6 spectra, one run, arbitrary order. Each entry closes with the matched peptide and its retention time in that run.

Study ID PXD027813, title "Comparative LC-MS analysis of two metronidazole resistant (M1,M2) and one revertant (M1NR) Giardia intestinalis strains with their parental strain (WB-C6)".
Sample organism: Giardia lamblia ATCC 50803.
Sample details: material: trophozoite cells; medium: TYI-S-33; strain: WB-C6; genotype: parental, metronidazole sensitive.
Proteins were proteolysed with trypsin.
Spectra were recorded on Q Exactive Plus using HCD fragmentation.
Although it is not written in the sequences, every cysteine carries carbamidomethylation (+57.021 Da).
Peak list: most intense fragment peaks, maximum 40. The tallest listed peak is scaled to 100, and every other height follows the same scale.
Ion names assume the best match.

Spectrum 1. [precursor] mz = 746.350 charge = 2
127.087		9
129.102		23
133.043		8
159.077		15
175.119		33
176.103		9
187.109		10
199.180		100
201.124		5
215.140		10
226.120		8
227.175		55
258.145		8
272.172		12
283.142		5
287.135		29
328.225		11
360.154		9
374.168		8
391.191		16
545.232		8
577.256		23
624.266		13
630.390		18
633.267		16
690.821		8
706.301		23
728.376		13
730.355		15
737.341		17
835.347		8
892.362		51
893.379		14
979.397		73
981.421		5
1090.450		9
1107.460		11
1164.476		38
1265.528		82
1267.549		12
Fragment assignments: 159.077: int(TG), 175.119: y1, 199.180: a2, 215.140: int(IT), 227.175: b2, 287.135: y2-NH3, 328.225: b3, 374.168: y3-NH3, 391.191: y3, 545.232: y10-H2O²⁺, 577.256: y5, 624.266: y12-H2O²⁺, 633.267: y12²⁺, 706.301: y6, 737.341: precursor-H2O²⁺, 835.347: y7, 892.362: y8, 979.397: y9, 1107.460: y10, 1164.476: y11, 1265.528: y12
Call: LITGQSGEEGESER - very high
Retention time: 27.2 min

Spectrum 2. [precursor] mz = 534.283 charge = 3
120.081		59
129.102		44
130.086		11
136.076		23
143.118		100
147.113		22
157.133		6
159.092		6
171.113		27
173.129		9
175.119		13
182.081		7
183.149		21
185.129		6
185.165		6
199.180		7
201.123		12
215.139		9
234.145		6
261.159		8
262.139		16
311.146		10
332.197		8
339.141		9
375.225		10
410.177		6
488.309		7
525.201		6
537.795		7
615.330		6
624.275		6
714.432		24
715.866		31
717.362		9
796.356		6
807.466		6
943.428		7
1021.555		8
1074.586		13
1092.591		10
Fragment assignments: 120.081: imm F, 129.102: y1-H2O, 130.086: y1-NH3, 143.118: a2, 147.113: y1, 171.113: b2, 173.129: int(VT-CO), 201.123: int(VT), 261.159: int(FL), 262.139: y2, 332.197: int(AFL), 339.141: int(SGGH), 375.225: y3, 488.309: y4, 537.795: y10-H2O²⁺, 615.330: y11²⁺, 715.866: y14²⁺, 807.466: y7, 1021.555: y9, 1074.586: y10-H2O, 1092.591: y10
Call: AVSGGHADVTAFLLDK - very high
Retention time: 68.4 min

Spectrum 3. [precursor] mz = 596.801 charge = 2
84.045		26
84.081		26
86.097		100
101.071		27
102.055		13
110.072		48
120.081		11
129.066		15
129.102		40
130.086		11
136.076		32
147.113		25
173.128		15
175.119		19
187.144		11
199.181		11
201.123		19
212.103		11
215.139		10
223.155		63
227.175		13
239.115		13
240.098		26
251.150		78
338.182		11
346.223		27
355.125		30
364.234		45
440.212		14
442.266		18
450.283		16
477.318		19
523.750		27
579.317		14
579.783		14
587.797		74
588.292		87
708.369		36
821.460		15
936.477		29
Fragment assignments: 84.045: imm E-H2O, 84.081: imm K-NH3, 86.097: imm L/I, 101.071: a1, 102.055: imm E, 120.081: imm F, 129.102: y1-H2O, 130.086: y1-NH3, 147.113: y1, 239.115: b2-H2O, 240.098: b2-NH3, 355.125: b3-NH3, 450.283: y3, 523.750: b8²⁺, 587.797: precursor-H2O²⁺, 588.292: precursor-NH3²⁺, 708.369: y5, 821.460: y6, 936.477: y7
Call: QQDIEEFRK - very high
Retention time: 28.5 min

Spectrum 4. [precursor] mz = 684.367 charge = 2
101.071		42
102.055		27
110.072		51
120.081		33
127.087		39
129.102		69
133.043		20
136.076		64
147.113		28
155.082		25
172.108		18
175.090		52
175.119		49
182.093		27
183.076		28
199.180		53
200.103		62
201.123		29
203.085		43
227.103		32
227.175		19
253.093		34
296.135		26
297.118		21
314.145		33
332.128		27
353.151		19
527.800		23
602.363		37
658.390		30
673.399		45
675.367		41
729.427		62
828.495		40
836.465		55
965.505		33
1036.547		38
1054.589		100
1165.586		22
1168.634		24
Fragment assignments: 101.071: a1, 102.055: imm E, 172.108: a2, 175.119: y1, 182.093: b2-H2O, 183.076: b2-NH3, 200.103: b2, 227.103: int(PE), 296.135: b3-H2O, 297.118: b3-NH3, 314.145: b3, 527.800: y10²⁺, 658.390: y6, 675.367: precursor-H2O²⁺, 729.427: y7, 828.495: y8, 1054.589: y10, 1168.634: y11
Call: QANPEVAAAVLER - very high
Retention time: 58.0 min

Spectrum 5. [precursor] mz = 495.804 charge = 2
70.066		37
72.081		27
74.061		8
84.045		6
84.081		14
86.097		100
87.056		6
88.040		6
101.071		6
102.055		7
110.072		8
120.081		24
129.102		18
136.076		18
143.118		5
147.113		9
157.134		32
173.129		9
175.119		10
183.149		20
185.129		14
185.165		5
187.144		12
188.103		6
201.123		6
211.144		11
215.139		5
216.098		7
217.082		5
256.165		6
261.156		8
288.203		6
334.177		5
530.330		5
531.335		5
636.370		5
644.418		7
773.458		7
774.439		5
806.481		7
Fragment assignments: 72.081: imm V, 84.081: imm K-NH3, 86.097: imm L/I, 87.056: imm N, 129.102: y1-H2O, 136.076: imm Y, 147.113: y1, 157.134: a2, 185.129: b2, 256.165: b3, 261.156: y2, 334.177: int(AVY), 636.370: y5, 806.481: y7
Call: AIAVYLVNK - very high
Retention time: 54.7 min

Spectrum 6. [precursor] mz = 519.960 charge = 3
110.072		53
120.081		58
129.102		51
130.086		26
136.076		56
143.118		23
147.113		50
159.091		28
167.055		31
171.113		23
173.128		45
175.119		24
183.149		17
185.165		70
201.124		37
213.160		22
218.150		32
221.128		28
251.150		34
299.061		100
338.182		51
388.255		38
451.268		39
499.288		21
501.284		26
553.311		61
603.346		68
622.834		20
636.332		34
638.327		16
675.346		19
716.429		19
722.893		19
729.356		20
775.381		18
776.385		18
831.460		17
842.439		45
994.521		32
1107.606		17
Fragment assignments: 110.072: imm H, 129.102: y1-H2O, 130.086: y1-NH3, 136.076: imm Y, 143.118: int(GI-CO), 147.113: y1, 171.113: int(GI), 173.128: a2, 201.124: b2, 218.150: y2, 251.150: int(LH), 338.182: int(SLH), 388.255: y4, 451.268: b4, 499.288: y5-NH3, 603.346: y6, 622.834: y11²⁺, 716.429: y7, 722.893: y13²⁺, 831.460: y8, 842.439: b7, 994.521: y9, 1107.606: y10
Call: ISLHIYDLSQGIAK - very high
Retention time: 74.9 min